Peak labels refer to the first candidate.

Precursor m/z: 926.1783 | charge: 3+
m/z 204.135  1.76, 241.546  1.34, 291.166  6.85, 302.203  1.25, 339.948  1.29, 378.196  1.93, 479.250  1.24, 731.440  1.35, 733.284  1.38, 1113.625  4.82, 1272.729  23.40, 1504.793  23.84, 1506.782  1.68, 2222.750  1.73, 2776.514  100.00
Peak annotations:
204.135  y2 +GK
291.166  y3 +S
378.196  y4 +S
479.250  y5 +T
1272.729  y12
1113.625  b11
1504.793  b14 +YID
2776.514  prec
Leading candidate: RVLVTAGSTVEYIDPIRVITNTSSGK
Match confidence: 0.60

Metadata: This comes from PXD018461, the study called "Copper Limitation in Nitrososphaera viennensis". Source species: Nitrososphaera viennensis EN76. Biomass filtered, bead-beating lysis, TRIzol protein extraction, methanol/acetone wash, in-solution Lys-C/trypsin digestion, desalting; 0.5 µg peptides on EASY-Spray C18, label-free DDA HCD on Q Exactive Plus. Digested with trypsin. The mass spectrometer was Q Exactive Plus. Fragment m/z values are singly charged equivalents where a charge could be assigned, and as recorded otherwise.